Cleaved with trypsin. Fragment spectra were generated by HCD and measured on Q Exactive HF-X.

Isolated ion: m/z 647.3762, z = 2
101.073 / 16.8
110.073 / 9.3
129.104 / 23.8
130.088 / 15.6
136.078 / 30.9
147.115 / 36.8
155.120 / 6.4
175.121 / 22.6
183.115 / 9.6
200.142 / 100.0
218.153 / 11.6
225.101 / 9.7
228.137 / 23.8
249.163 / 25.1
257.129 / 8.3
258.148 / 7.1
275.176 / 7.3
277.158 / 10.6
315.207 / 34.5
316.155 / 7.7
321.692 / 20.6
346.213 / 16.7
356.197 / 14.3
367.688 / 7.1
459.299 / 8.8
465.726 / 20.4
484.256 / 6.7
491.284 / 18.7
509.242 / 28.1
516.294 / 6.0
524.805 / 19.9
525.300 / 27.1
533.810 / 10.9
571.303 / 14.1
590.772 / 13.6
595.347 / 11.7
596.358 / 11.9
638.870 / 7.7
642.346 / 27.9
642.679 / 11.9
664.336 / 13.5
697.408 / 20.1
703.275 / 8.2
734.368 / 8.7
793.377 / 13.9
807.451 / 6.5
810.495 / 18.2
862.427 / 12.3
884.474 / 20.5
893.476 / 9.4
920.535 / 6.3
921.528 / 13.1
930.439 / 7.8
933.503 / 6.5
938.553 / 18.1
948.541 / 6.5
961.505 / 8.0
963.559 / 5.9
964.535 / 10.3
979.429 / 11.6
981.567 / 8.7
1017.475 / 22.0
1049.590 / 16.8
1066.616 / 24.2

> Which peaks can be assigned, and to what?
147.115: y1 +K
275.176: y2 +Q
346.213: y3 +A
459.299: y4 +I
596.358: y5 +H
697.408: y6 +T
810.495: y7 +L
938.553: y8 +Q
1066.616: y9 +Q
533.810: y9^2
228.137: b2 +NI
356.197: b3 +Q
484.256: b4 +Q
948.541: b8
129.104: y1-H2O
130.088: y1-NH3
258.148: y2-NH3
920.535: y8-H2O
921.528: y8-NH3
1049.590: y9-NH3
524.805: y9-H2O^2
525.300: y9-NH3^2
200.142: a2
257.129: internal QQ
101.073: imm Q
110.073: imm H

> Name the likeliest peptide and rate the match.
NIQQLTHIAQK (99%)

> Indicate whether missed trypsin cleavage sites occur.
None.

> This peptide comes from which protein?
DNA polymerase III polC-type (KII88_07480, A0AB35G0L3, Leuconostoc gelidum), residues 55 to 65; the same sequence is also encoded elsewhere (other genes: 2).

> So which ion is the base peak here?
The peak at m/z 200.142 is assigned to a2, which represents the first 2 residues (NI), charge 1+, minus CO.